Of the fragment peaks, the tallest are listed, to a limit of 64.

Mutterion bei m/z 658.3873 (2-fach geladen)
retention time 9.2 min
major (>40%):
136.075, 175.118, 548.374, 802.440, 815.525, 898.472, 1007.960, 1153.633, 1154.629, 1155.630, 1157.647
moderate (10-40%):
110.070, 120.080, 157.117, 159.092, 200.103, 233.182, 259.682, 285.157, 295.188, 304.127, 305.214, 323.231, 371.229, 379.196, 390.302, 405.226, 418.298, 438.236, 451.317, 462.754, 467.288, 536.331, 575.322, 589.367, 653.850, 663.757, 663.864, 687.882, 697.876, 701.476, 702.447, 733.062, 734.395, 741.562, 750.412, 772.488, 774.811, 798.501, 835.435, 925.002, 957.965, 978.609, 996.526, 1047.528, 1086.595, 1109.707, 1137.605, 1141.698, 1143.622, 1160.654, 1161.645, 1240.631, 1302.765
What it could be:
#1 [TMTpro]-IGNLLYYR (confidence 98%)
Elemental formula: C56[13C]7H99N13[15N]2O15
Theoretical neutral mass: 1314.7621 Da
Precursor mass error: -1.5 ppm
Explained intensity: 21%
Backbone bonds with an ion: 6 of 7
From protein: Ras GTPase-activating-like protein IQGAP1 (IQGAP1, P46940)
Location: 1187-1194
Taxon: Homo sapiens
Measured neutral mass: 1314.760 Da
Peptide ends: one end was not made by the enzyme
Labelled peaks: 136.08 Imm-Y, 175.12 y1, 815.53 b5, 898.47 y7, 589.37 b3, 390.30 a1, 305.21 whole tag, 702.45 b4, 978.61 b6, 418.30 b1, 798.50 b5-NH3

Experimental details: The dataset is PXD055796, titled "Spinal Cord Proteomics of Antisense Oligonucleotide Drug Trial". Origin (species): Homo sapiens. Sample details: run type: fraction series; material: spinal cord tissue; extract: high-pH reversed-phase peptide fraction; fraction: 28. Enzyme used for proteolysis: trypsin. Fragment spectra were generated by HCD and measured on Orbitrap Astral.